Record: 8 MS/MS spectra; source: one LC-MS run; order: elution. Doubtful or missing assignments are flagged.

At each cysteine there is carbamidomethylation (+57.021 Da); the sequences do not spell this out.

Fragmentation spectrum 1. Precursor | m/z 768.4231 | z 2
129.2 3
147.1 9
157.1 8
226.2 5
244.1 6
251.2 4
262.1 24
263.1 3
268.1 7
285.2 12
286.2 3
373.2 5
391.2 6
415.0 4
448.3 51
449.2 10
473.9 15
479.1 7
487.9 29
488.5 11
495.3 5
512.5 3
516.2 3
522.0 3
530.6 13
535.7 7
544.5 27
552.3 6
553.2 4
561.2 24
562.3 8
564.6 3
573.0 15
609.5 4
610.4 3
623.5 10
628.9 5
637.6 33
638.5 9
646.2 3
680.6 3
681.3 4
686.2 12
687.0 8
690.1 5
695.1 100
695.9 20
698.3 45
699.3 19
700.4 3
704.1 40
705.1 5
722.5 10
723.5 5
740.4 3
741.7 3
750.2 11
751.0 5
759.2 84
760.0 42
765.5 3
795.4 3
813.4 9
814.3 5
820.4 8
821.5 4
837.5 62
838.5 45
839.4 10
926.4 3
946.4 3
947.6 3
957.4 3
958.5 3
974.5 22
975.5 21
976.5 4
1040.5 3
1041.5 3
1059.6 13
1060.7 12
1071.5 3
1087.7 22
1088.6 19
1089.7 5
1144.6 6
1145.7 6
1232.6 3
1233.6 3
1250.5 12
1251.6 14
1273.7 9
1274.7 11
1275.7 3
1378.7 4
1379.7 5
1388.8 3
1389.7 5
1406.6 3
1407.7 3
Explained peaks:
ion	m/z
y_1	147.1
y_2	262.1
y_3	391.2
y_4	448.3
y_5	561.2
y_6	698.3
y_7	813.4
y_8	926.4
y_9	1040.5
y_11	1250.5
y_12	1378.7
b_2	285.2
b_4	495.3
b_5	609.5
b_6	722.5
b_7	837.5
b_8	974.5
b_8 2+	487.9
b_9	1087.7
b_9 2+	544.5
b_10	1144.6
b_10 2+	573.0
b_11	1273.7
b_11 2+	637.6
b_12	1388.8
b_12 2+	695.1
y_2-H2O	244.1
y_3-H2O	373.2
y_7-H2O	795.4
y_11-H2O	1232.6
y_11-NH3	1233.6
b_2-NH3	268.1
b_7-NH3	820.4
b_8-NH3	957.4
a_9	1059.6
precursor-H2O 2+	759.2
y_4 M+1	449.2
y_5 M+1	562.3
y_6 M+1	699.3
b_6 M+1	723.5
y_7 M+1	814.3
b_7-NH3 M+1	821.5
b_9 M+1	1088.6
Leading candidate: RKPLNIDHLGEDK selected as M+1
Match probability: 99%
PTMs: none; Backbone bonds with an ion: 11 of 12; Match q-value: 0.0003; Protein match: Troponin T, fast skeletal muscle (TNNT3, P45378); Location: 194-206; Organism: Homo sapiens

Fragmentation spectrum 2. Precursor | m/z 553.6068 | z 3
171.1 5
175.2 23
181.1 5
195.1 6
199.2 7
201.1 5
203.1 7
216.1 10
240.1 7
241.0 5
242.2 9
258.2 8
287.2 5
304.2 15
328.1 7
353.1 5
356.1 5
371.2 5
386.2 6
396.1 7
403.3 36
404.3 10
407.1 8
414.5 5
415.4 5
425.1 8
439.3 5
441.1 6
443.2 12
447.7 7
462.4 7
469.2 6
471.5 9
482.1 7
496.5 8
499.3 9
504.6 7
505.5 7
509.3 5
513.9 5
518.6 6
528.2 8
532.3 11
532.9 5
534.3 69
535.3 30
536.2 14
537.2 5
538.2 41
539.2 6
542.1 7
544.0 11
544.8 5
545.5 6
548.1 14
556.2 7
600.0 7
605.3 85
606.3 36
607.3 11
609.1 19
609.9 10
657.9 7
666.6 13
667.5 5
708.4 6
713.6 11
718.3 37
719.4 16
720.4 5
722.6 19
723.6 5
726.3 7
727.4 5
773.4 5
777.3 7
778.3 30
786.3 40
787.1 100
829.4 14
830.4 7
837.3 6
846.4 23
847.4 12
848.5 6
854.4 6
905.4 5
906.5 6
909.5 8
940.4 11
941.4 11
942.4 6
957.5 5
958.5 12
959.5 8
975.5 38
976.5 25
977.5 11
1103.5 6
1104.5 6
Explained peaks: no ion series assigned
Leading candidate: unknown

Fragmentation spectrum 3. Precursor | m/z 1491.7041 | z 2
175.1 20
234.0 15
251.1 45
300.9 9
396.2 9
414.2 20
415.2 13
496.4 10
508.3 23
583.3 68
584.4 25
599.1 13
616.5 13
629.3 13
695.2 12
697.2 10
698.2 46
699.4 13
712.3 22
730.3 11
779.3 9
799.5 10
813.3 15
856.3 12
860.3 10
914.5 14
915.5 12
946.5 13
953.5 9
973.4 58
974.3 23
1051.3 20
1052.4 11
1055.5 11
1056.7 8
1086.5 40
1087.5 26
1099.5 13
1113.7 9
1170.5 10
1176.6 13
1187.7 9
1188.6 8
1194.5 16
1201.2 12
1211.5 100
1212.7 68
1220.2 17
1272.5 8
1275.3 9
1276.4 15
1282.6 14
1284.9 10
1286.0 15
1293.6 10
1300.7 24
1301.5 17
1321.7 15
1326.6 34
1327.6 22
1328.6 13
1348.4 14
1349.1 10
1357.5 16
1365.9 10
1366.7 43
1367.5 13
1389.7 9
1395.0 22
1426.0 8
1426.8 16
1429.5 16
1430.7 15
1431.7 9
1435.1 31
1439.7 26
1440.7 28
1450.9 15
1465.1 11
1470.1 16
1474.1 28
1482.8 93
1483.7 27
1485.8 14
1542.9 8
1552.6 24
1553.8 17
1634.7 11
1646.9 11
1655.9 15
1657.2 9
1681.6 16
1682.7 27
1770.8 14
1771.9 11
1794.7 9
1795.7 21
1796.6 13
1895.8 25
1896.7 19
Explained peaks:
ion	m/z
y_1	175.1
y_4	496.4
y_5	583.3
y_6	698.2
y_7	813.3
y_8	914.5
y_9	1051.3
y_10	1211.5
y_11	1326.6
y_12	1439.7
y_13	1552.6
y_14	1681.6
y_15	1794.7
y_16	1895.8
y_25 2+	1435.1
b_2	251.1
b_3	414.2
b_5	629.3
b_6	730.3
b_9	973.4
b_10	1086.5
b_11	1187.7
b_12	1300.7
b_13	1429.5
b_14	1542.9
b_15	1655.9
b_16	1770.8
b_3-H2O	396.2
b_6-H2O	712.3
b_7-H2O	799.5
b_8-H2O	856.3
b_11-NH3	1170.5
b_12-H2O	1282.6
y_5 M+1	584.4
b_9 M+1	974.3
y_9 M+1	1052.4
b_10 M+1	1087.5
b_11 M+1	1188.6
y_10 M+1	1212.7
b_12 M+1	1301.5
y_11 M+1	1327.6
y_12 M+1	1440.7
y_13 M+1	1553.8
b_16 M+1	1771.9
y_16 M+1	1896.7
Leading candidate: IHYTNTSGVLTLEILDCHTDDSGTYR selected as M+1
Match probability: 99%
PTMs: only the fixed ones; Backbone bonds with an ion: 20 of 25; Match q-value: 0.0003; Protein match: Titin (TTN, Q8WZ42); Location: 33347-33372; Organism: Homo sapiens

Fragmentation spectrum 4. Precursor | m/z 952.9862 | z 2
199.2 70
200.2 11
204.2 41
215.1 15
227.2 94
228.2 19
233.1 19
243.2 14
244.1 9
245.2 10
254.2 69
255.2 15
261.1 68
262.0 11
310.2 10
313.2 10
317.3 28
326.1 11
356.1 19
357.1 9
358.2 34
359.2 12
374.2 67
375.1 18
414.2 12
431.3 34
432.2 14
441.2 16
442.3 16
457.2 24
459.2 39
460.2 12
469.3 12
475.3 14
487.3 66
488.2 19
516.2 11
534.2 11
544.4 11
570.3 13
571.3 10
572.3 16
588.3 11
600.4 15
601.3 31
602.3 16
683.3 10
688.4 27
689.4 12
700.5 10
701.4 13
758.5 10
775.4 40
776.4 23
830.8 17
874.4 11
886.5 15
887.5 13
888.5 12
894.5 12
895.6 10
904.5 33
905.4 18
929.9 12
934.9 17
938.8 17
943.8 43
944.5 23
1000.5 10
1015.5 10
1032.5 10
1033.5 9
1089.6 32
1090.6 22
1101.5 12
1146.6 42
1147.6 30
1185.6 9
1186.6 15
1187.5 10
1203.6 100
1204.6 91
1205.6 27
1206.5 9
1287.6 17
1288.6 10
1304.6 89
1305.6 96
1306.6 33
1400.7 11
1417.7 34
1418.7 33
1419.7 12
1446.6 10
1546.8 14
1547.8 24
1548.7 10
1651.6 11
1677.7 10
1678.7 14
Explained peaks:
ion	m/z
y_2	204.2
y_3	317.3
y_4	431.3
y_5	544.4
y_6	601.3
y_7	688.4
y_8	775.4
y_9	904.5
y_11	1090.6
y_12	1147.6
y_13	1204.6
y_14	1305.6
y_15	1418.7
y_16	1547.8
y_17	1678.7
b_2	227.2
b_3	358.2
b_4	487.3
b_5	600.4
b_6	701.4
b_7	758.5
b_13	1304.6
y_4-NH3	414.2
y_9-H2O	886.5
y_10-H2O	1015.5
y_13-H2O	1186.6
y_15-H2O	1400.7
b_4-H2O	469.3
b_6-H2O	683.3
b_13-NH3	1287.6
a_2	199.2
a_4	459.2
a_5	572.3
precursor-H2O 2+	943.8
b_3 M+1	359.2
y_4 M+1	432.2
b_4 M+1	488.2
y_7 M+1	689.4
y_8 M+1	776.4
y_9 M+1	905.4
y_13 M+1	1205.6
y_14 M+1	1306.6
y_15 M+1	1419.7
y_16 M+1	1548.7
Leading candidate: LIMELTGGGQ(+0.98)ESSGLNLGK
Match probability: 60%
Other candidates: LIMELTGGGQESSGLNLGK selected as M+1 (confidence 30%)
Protein match: Myozenin-1 (MYOZ1, Q9NP98); Location: 18-36; Organism: Homo sapiens

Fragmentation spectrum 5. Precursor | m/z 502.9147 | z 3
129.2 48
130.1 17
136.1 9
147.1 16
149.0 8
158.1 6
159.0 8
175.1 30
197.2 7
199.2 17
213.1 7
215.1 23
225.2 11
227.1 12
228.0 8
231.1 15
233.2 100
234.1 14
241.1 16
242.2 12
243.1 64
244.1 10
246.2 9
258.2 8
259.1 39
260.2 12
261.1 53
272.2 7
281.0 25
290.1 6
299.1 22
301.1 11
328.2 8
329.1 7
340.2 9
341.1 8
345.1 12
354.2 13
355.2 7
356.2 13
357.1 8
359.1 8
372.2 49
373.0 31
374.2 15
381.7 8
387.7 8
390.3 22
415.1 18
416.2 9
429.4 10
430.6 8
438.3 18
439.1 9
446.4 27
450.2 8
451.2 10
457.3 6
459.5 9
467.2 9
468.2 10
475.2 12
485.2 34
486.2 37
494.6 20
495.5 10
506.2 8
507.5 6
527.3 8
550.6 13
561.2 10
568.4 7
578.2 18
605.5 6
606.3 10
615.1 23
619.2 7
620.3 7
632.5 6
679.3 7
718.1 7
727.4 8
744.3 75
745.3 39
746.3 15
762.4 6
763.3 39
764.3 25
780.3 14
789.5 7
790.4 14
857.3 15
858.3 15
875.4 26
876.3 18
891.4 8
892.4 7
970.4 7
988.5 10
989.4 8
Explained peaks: no ion series assigned
Leading candidate: not identified

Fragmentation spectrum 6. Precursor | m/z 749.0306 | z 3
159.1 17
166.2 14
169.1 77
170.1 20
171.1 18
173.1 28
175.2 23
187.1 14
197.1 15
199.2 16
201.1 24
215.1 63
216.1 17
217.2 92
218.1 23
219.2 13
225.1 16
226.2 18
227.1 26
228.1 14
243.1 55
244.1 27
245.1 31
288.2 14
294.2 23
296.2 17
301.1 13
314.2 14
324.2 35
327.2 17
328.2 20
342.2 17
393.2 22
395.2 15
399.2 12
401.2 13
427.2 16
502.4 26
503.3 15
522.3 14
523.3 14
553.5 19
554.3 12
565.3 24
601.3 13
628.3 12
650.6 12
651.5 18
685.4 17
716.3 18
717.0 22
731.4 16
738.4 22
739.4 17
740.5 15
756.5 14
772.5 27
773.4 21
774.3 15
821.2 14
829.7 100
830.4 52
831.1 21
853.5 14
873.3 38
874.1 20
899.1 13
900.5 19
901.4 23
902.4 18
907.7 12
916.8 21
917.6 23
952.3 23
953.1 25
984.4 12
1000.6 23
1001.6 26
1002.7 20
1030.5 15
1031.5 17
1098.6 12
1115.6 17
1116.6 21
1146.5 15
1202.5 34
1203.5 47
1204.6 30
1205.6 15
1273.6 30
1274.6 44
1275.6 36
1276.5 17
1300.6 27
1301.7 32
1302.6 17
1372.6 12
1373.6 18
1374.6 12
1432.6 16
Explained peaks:
ion	m/z
y_1	175.2
y_2	288.2
y_3	401.2
y_4	502.4
y_5	601.3
y_6	738.4
y_7	853.5
y_8	1000.6
y_9	1115.6
y_11	1301.7
y_11 2+	651.5
y_12	1432.6
y_12 2+	717.0
y_14 2+	829.7
y_15 2+	873.3
b_2	243.1
b_3	342.2
y_9-NH3	1098.6
b_2-H2O	225.1
b_3-H2O	324.2
b_4-H2O	395.2
a_2	215.1
a_3	314.2
y_11 M+1	1302.6
Leading candidate: ELVASSPEMGQ(+0.98)DFDHVTLLR
Match probability: 85%
Other candidates: anything else (confidence 15%)
PTMs: deamidation on Q11; Backbone bonds with an ion: 15 of 19; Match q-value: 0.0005; Protein match: Spectrin beta chain, erythrocytic (SPTB, P11277); Location: 1710-1729; Organism: Homo sapiens

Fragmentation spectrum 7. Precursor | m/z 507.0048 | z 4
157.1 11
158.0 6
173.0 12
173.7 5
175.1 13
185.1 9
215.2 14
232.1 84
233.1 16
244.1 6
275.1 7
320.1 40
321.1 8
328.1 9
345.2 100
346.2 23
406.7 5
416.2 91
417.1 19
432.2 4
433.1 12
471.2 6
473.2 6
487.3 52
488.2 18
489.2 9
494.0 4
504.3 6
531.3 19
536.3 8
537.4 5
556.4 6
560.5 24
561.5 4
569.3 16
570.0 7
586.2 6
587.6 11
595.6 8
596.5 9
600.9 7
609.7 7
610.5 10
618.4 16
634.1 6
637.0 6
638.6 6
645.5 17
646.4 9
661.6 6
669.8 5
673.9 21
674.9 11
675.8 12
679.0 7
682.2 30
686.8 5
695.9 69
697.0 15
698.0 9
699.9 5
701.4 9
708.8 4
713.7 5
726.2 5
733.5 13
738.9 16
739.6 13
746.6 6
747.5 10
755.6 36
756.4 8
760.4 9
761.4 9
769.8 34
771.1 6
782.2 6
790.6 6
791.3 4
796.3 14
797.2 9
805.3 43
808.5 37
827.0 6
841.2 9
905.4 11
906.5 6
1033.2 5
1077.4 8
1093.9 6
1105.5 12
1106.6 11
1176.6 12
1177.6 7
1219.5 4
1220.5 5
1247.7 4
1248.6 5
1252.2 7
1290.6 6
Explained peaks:
ion	m/z
y_1	175.1
y_2	232.1
y_3	345.2
y_4	416.2
y_5	487.3
y_5 2+	244.1
y_10 2+	560.5
y_12 2+	675.8
y_13 2+	739.6
b_2	173.0
b_3	320.1
b_4	433.1
b_7	791.3
b_11	1290.6
b_13 2+	769.8
b_14 2+	805.3
b_15 2+	841.2
y_1-H2O	157.1
y_2-NH3	215.2
b_14-H2O 2+	796.3
y_4 M+1	417.1
y_5 M+1	488.2
Leading candidate: DGFIDKN(+0.98)DLRDTFAALGR
Match probability: 20%
Other candidates: DGFIDKNDLR(+0.98)DTFAALGR (confidence 20%); DGFIDKNDLRDTFAALGR selected as M+1 (confidence 10%); anything else (confidence 50%)

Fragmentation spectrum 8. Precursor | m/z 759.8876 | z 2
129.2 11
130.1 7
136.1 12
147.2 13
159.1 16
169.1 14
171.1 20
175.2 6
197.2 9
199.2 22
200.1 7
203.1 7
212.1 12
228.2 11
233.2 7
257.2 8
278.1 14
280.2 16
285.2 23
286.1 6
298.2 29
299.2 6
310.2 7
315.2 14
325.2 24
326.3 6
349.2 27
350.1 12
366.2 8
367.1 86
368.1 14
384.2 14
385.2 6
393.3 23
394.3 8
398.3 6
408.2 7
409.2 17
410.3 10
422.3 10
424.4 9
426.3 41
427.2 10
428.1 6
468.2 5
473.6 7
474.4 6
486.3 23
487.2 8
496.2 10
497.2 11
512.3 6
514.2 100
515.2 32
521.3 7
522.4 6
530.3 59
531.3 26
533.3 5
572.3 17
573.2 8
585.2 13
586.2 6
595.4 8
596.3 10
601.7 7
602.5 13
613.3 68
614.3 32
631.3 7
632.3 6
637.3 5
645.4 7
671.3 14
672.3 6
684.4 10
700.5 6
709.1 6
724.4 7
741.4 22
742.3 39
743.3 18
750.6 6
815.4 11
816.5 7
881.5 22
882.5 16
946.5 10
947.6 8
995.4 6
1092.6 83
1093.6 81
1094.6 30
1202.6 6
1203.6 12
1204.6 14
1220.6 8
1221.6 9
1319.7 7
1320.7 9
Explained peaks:
ion	m/z
y_1	147.2
y_2	278.1
y_4	572.3
y_5	671.3
y_7	881.5
y_9	1093.6
y_10	1221.6
y_11	1320.7
b_2	199.2
b_3	298.2
b_4	426.3
y_1-H2O	129.2
y_10-H2O	1203.6
y_10-NH3	1204.6
b_3-H2O	280.2
b_4-H2O	408.2
b_10-H2O	1092.6
a_2	171.1
a_4	398.3
y_3 or b_4-NH3	409.2
immonium Y	136.1
b_4 M+1	427.2
y_4 M+1	573.2
y_5 M+1	672.3
y_9 M+1	1094.6
Leading candidate: TPVQPN(+0.98)PIVYMMK
Match probability: 55%
Other candidates: TPVQ(+0.98)PNPIVYMMK (confidence 25%); anything else (confidence 20%)

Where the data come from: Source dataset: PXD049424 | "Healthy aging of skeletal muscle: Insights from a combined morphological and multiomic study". Species: Homo sapiens. The sample: material: skeletal muscle biopsy; clinical group: healthy (no neuromuscular disorder); extract: whole tissue protein lysate, tryptic digest. Cleaved with trypsin. Instrument = Orbitrap Fusion Lumos; fragmentation = HCD. Fragments were measured at unit resolution, so match them within 0.5 m/z.